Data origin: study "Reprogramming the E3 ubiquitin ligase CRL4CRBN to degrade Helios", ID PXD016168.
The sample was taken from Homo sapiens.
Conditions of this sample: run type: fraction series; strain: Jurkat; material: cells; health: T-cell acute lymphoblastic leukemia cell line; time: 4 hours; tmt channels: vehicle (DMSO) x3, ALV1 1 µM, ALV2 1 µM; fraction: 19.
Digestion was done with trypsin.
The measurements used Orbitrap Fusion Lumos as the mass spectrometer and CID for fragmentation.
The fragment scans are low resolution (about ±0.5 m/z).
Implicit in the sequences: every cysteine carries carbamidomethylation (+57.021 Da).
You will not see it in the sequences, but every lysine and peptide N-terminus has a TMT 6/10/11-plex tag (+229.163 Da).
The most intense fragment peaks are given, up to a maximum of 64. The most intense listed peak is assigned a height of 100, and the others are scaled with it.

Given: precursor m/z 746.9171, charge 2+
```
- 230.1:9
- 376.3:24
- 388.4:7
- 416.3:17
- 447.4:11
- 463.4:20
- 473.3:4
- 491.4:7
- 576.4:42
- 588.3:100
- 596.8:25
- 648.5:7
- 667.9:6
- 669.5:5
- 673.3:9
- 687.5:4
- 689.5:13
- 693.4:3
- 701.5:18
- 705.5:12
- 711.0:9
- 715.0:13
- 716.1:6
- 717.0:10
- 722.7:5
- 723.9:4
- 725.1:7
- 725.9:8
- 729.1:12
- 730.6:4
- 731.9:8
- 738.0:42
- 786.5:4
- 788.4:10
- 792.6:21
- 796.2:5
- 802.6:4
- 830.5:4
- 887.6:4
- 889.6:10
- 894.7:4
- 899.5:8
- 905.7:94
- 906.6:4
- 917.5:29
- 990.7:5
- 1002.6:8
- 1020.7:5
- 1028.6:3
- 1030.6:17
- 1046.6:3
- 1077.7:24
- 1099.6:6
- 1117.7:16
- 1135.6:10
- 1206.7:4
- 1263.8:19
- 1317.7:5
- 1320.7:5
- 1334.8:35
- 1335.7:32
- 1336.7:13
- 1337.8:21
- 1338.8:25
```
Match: GEGDLSQ(+0.98)LSK
Confidence in the match: 0.99
Share of listed intensity explained: 57%
Bond coverage: 9 of 9
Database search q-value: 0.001
Taxon: Homo sapiens
Residues the ladder does not order: none
Labelled peaks:
376.3 → y1
388.4 → a2
416.3 → b2
463.4 → y2
473.3 → b3
576.4 → y3
588.3 → b4
687.5 → y4-H2O
701.5 → b5
705.5 → y4
738.0 → precursor-H2O++
788.4 → b6
792.6 → y5
887.6 → y6-H2O
899.5 → b7-H2O
905.7 → y6
906.6 → y6 13C
917.5 → b7
1020.7 → y7
1030.6 → b8
1077.7 → y8
1099.6 → b9-H2O
1117.7 → b9
1206.7 → y9